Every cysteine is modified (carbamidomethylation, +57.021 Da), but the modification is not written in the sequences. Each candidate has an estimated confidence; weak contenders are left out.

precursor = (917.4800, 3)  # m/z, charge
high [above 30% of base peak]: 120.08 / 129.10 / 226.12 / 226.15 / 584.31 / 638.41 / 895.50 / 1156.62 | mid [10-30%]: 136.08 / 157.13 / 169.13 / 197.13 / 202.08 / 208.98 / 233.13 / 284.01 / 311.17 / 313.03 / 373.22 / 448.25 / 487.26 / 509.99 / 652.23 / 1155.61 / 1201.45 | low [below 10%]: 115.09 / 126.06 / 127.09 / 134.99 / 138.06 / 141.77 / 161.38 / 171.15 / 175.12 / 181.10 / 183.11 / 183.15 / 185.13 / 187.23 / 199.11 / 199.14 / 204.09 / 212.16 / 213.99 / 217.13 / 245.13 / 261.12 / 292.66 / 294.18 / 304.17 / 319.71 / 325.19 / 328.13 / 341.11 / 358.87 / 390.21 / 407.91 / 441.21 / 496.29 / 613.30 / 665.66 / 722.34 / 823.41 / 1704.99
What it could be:
- VVLPVWLN(deam)FDGEPQPYPTLPPGTGR - weak
- VVLPVWLNFDGEPQ(deam)PYPTLPPGTGR - very weak
Identified fragments for the first candidate: 120.08 (immonium F), 136.08 (immonium Y), 171.15 (a2), 175.12 (y1), 199.14 (b2), 292.66 (y6++), 390.21 (y4), 448.25 (y9++), 487.26 (y5), 496.29 (LPVW internal), 584.31 (y6), 895.50 (y9), 1155.61 (y11), 1156.62 (y11 13C)

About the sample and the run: Organism: Homo sapiens. Proteins were subjected to digestion with trypsin. The experiment used HCD for fragmentation.